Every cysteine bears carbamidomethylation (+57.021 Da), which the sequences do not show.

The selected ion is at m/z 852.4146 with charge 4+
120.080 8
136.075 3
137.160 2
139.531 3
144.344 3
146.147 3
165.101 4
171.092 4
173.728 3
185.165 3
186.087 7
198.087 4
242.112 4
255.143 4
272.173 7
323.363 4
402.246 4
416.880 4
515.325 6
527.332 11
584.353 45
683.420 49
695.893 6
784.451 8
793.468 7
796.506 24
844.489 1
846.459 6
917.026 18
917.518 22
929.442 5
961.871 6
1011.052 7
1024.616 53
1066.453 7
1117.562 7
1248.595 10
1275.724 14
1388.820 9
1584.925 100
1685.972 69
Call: GQYGDVHIEFTPNETGAGFEFENAIVGGVVPR
Certainty: 60%
Precursor neutral mass: 3405.629 Da
Marked peaks:
ion	m/z
Imm-F	120.080
Imm-Y	136.075
b2	186.087
y2-NH3	255.143
y2	272.173
y5	527.332
y6	584.353
y7	683.420
y8	796.506

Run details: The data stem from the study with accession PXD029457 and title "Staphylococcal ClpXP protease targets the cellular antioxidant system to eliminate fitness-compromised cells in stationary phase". The sample derives from Staphylococcus aureus. Proteolysis was carried out with trypsin. For these measurements the instrument was Orbitrap Fusion Lumos.